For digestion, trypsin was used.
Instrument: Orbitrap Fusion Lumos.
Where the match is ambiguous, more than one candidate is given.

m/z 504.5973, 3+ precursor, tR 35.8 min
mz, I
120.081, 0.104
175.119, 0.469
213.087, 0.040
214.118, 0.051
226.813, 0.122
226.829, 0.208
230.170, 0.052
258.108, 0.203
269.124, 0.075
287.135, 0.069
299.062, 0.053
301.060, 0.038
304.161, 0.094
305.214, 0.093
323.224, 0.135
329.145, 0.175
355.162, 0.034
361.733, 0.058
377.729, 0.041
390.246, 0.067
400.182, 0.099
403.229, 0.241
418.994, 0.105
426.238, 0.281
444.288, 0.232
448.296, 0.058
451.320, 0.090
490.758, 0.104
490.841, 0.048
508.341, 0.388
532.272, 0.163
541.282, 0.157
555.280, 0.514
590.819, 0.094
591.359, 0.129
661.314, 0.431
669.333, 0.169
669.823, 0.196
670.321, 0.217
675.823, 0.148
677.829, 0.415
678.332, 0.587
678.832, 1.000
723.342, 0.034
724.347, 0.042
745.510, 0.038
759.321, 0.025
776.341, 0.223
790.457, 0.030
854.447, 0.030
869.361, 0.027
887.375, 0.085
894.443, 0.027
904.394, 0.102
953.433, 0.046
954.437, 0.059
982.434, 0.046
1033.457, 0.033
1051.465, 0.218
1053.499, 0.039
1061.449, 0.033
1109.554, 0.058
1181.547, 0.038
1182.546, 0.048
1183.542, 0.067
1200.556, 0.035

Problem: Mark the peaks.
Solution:
120.081  immonium F
175.119  y1
287.135  y2-NH3
304.161  y2
305.214  whole tag
403.229  y3
426.238  b4++
490.758  b5++
532.272  y4
555.280  b6++
591.359  b2-NH3
661.314  y5
669.333  b8++
759.321  y6-NH3
776.341  y6
887.375  y7-NH3
904.394  y7
1033.457  y8-H2O
1051.465  y8
1109.554  b6

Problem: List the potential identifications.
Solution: [TMTpro]-RFQDEEVQ[Deamidated]R
Reliability: confident, 99%
Runners-up: none